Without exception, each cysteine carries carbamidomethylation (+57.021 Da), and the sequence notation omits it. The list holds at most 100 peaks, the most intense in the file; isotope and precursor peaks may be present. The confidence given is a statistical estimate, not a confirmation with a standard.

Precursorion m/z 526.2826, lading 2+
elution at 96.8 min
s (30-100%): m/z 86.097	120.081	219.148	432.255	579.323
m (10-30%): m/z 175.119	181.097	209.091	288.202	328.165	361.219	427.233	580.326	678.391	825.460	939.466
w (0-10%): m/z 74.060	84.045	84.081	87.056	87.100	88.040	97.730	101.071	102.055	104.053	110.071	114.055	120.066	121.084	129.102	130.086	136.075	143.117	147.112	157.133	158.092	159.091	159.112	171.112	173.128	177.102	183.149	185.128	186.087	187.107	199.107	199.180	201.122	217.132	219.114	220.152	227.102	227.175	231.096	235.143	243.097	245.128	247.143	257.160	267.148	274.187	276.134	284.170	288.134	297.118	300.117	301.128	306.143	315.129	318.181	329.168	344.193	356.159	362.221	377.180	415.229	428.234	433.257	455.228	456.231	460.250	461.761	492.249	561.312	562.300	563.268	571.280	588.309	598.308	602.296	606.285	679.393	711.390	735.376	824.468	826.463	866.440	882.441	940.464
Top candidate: EPFVFASVR
Probability correct: 0.99
Calculated monoisotopic mass: 1050.5498 Da | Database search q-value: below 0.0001 | Measured neutral mass: 1050.551 Da | Order not fixed by the main ion series: none
Peak annotations:
E-H2O immonium 84.045
a1 102.055
F immonium 120.081
F immonium isotope 121.084
y1-NH3 158.092
SV-CO internal 159.112
y1 175.119
SV internal 187.107
a2 199.107
b2-H2O 209.091
PF-CO internal 217.132
FA internal 219.114
FV-CO internal 219.148
FV-CO internal isotope 220.152
b2 227.102
PF internal 245.128
FV internal 247.143
y2-NH3 257.160
y2 274.187
FAS-H2O internal 288.134
FAS internal 306.143
VFA internal 318.181
y3-NH3 344.193
b3-H2O 356.159
y3 361.219
y3 isotope 362.221
y4-NH3 415.229
y4 432.255
y4 isotope 433.257
b4-H2O 455.228
b4-H2O isotope 456.231
y8++ 461.761
y5-H2O 561.312
y5-NH3 562.300
y5 579.323
y5 isotope 580.326
b5-H2O 602.296
y6 678.391
y6 isotope 679.393
y7 825.460
y7 isotope 826.463

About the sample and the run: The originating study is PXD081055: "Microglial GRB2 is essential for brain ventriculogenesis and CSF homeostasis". The sample under study is from Mus musculus. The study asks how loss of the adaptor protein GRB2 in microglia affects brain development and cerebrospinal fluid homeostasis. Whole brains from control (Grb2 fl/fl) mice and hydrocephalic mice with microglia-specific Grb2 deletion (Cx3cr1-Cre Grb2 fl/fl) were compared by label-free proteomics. Sample details: material: whole brain; genotype: microglia-specific Grb2 knockout (Cx3cr1-Cre Grb2 fl/fl); health: hydrocephalus. The protease used was trypsin. Fragmentation: HCD; instrument: Q Exactive Plus.